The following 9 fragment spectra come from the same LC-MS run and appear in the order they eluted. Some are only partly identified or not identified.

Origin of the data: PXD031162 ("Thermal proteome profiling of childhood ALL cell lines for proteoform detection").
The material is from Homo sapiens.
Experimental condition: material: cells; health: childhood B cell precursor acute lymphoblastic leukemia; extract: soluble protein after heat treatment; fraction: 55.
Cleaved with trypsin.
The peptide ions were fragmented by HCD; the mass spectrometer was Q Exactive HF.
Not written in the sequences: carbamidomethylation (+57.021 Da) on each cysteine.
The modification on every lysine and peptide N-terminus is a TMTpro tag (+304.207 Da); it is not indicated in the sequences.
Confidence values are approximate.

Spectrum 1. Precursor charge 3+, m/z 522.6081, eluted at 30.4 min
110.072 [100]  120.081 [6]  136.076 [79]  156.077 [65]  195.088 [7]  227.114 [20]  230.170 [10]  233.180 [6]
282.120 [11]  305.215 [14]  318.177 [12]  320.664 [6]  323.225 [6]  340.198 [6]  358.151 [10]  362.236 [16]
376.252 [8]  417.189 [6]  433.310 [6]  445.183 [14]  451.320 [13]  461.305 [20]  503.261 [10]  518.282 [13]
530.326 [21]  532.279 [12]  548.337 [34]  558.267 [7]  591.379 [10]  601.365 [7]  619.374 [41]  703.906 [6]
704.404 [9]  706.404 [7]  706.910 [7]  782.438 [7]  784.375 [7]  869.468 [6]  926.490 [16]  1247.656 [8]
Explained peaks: 110.072 -> immonium H | 136.076 -> immonium Y | 156.077 -> y1 | 195.088 -> internal GH | 227.114 -> y2 | 282.120 -> internal SGH | 305.215 -> cleaved tag | 320.664 -> y5++ | 340.198 -> y3 | 358.151 -> internal GHY | 362.236 -> b1 | 433.310 -> a2 | 445.183 -> internal YSGH | 461.305 -> b2 | 503.261 -> y4 | 530.326 -> b3-H2O | 532.279 -> b8++ | 548.337 -> b3 | 591.379 -> a4 | 601.365 -> b4-H2O | 619.374 -> b4 | 782.438 -> b5 | 784.375 -> y7 | 869.468 -> b6 | 926.490 -> b7
Possible peptides:
1. GVSAYSGHYIAH (almost certain)
Protein's organism: Homo sapiens

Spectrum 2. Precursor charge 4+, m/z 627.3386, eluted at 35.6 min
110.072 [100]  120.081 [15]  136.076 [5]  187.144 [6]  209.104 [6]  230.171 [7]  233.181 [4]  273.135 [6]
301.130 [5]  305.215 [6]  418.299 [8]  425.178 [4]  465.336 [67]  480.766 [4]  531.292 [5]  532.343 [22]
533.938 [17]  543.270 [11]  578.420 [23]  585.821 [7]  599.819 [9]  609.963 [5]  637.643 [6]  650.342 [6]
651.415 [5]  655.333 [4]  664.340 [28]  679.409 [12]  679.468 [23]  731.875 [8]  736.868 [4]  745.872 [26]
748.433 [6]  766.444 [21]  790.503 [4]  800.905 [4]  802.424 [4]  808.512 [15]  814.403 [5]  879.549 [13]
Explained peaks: nothing assigned
Possible peptides: unassigned

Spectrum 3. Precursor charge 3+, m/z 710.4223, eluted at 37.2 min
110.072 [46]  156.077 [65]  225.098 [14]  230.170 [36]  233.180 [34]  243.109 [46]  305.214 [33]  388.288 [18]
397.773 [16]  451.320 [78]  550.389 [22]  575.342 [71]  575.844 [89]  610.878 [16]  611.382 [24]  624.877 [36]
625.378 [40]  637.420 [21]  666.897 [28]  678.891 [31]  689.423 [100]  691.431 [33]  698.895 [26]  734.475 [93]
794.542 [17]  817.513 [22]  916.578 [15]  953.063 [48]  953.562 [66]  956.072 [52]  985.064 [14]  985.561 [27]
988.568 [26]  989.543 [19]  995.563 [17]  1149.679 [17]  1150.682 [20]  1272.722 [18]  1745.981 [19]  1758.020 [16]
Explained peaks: 305.214 -> cleaved tag | 397.773 -> b2++ | 451.320 -> y1 | 550.389 -> y2 | 575.342 -> b5++ | 575.844 -> b5++ isotope | 624.877 -> b6++ | 625.378 -> b6++ isotope | 637.420 -> y3 | 734.475 -> y4 | 794.542 -> b2 | 817.513 -> y5-CH4SO | 916.578 -> y6-CH4SO | 1149.679 -> b5 | 1150.682 -> b5 isotope
Possible peptides:
1. GKPE(me)DVM(ox)PSVK (about even)
2. GKPED(me)VM(ox)PSVK (less likely)
Protein's organism: Homo sapiens

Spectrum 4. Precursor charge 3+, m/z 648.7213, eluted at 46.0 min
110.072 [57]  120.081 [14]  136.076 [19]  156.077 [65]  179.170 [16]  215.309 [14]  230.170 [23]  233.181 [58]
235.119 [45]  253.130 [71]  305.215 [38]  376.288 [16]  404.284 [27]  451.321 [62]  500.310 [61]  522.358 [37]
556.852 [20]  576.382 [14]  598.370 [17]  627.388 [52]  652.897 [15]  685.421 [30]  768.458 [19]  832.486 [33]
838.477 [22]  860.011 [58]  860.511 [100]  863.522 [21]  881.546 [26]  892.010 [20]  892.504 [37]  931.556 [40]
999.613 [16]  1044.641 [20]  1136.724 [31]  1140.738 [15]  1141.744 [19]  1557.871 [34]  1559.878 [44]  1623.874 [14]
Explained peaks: 120.081 -> immonium F | 136.076 -> immonium Y | 305.215 -> cleaved tag | 451.321 -> y1 | 500.310 -> b3++ | 522.358 -> y2 | 556.852 -> b4++ | 627.388 -> precursor-CH4SO+++ | 685.421 -> y3 | 768.458 -> y4-CH4SO | 881.546 -> y5-CH4SO | 999.613 -> b3
Possible peptides:
1. KFDLM(ox)YAK (almost certain)

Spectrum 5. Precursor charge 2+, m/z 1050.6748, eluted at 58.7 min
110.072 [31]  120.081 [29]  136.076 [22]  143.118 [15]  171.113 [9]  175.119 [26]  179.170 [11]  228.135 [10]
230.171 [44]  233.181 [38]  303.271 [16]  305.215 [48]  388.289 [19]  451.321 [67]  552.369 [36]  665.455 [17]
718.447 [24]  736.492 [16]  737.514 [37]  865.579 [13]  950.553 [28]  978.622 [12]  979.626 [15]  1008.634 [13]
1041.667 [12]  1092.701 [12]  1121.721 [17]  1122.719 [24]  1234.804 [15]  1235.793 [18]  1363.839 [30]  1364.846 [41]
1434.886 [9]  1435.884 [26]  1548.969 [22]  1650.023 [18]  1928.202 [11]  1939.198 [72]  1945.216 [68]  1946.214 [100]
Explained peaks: 305.215 -> cleaved tag | 451.321 -> y1 | 552.369 -> y2 | 665.455 -> y3 | 978.622 -> y6 | 979.626 -> y6 isotope | 1008.634 -> b3 | 1041.667 -> precursor-NH3++ | 1121.721 -> b4 | 1122.719 -> b4 isotope | 1234.804 -> b5 | 1434.886 -> b7 | 1435.884 -> b7 isotope
Possible peptides:
1. RKDILAELTK selected as M+1 (highly likely)
2. RKDILEALTK selected as M+1 (less likely)
Protein's organism: Homo sapiens

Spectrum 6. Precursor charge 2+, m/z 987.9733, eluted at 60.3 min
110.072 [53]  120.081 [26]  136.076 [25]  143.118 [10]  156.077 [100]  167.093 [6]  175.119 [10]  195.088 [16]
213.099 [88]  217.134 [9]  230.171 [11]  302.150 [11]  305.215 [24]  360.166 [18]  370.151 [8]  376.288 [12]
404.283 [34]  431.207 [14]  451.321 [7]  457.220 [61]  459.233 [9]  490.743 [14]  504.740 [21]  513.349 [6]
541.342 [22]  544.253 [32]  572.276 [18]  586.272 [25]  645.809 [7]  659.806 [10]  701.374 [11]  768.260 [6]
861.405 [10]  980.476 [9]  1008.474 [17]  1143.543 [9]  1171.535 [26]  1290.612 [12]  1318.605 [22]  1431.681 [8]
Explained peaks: 110.072 -> immonium H | 120.081 -> immonium F | 136.076 -> immonium Y | 156.077 -> y1 | 195.088 -> y2-H2O | 213.099 -> y2 | 302.150 -> internal PFG | 305.215 -> cleaved tag | 360.166 -> y3 | 376.288 -> a1 | 404.283 -> b1 | 457.220 -> y4 | 513.349 -> a2 | 541.342 -> b2 | 544.253 -> y5 | 586.272 -> b6++ | 659.806 -> b7++ | 701.374 -> b3 | 861.405 -> b4 | 980.476 -> a5 | 1008.474 -> b5 | 1143.543 -> a6 | 1171.535 -> b6 | 1290.612 -> a7 | 1318.605 -> b7 | 1431.681 -> b8
Possible peptides:
1. VHCCFYFISPFGH (almost certain)
Protein's organism: Homo sapiens

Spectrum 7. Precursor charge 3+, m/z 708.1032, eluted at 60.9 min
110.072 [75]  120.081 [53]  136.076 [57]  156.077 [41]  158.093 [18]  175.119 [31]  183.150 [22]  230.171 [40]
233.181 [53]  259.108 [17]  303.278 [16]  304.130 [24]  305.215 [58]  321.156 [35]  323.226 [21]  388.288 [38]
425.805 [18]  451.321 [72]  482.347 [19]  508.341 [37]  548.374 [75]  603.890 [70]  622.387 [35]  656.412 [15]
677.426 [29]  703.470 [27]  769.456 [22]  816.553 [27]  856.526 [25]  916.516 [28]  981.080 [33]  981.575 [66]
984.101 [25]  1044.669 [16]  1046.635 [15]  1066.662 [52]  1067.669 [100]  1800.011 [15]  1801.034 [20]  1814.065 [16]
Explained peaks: 120.081 -> immonium F | 305.215 -> cleaved tag | 425.805 -> b2++ | 451.321 -> y1 | 482.347 -> b3++ | 508.341 -> y2 | 603.890 -> b5++ | 622.387 -> y3 | 677.426 -> b6++ | 769.456 -> y4 | 916.516 -> y5
Possible peptides:
1. KLLQDFFNGK (almost certain)

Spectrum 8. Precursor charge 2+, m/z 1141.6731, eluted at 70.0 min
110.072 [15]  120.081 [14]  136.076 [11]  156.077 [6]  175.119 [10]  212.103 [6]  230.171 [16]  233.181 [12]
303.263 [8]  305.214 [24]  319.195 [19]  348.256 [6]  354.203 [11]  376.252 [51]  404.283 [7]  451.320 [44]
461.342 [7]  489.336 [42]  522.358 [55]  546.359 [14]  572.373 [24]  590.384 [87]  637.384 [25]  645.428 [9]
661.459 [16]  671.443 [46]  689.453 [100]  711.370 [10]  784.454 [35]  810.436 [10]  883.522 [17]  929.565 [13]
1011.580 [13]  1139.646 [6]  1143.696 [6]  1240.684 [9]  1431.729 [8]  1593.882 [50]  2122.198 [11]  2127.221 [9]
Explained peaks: 120.081 -> immonium F | 305.214 -> cleaved tag | 348.256 -> a1 | 354.203 -> internal PE(me)L | 376.252 -> b1 | 451.320 -> y1 | 461.342 -> a2 | 489.336 -> b2 | 522.358 -> y2 | 572.373 -> b3-H2O | 590.384 -> b3 | 637.384 -> y3 | 661.459 -> a4 | 671.443 -> b4-H2O | 689.453 -> b4 | 711.370 -> internal PE(me)LTQQ | 784.454 -> y4 | 883.522 -> y5 | 929.565 -> b6 | 1011.580 -> y6 | 1139.646 -> y7 | 1143.696 -> b8 | 1240.684 -> y8 | 1593.882 -> y11
Possible peptides:
1. ALTVPE(me)LTQQVFDAK (highly likely)
Protein's organism: Homo sapiens

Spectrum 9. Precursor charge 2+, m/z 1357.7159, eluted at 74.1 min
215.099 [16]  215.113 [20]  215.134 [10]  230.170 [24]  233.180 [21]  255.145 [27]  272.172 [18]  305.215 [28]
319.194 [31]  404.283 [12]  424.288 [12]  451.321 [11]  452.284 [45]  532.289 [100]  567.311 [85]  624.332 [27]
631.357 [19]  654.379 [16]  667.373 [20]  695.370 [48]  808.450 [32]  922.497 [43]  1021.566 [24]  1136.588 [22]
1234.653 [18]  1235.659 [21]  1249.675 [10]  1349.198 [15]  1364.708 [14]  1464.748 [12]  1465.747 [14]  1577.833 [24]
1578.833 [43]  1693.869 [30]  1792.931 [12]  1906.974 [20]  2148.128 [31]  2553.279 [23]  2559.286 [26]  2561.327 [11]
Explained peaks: 255.145 -> y2-NH3 | 272.172 -> y2 | 305.215 -> cleaved tag | 424.288 -> a1 | 452.284 -> b1 | 532.289 -> y4 | 567.311 -> b2 | 624.332 -> b3 | 631.357 -> y5 | 667.373 -> a4 | 695.370 -> b4 | 808.450 -> b5 | 922.497 -> b6 | 1021.566 -> b7 | 1136.588 -> b8 | 1234.653 -> y10 | 1235.659 -> y10 isotope | 1249.675 -> b9 | 1464.748 -> y12 | 1465.747 -> y12 isotope | 1577.833 -> y13 | 1578.833 -> y13 isotope
Possible peptides:
1. FDGALNVDLTEFQTNLVPYPR selected as M+1 (highly likely)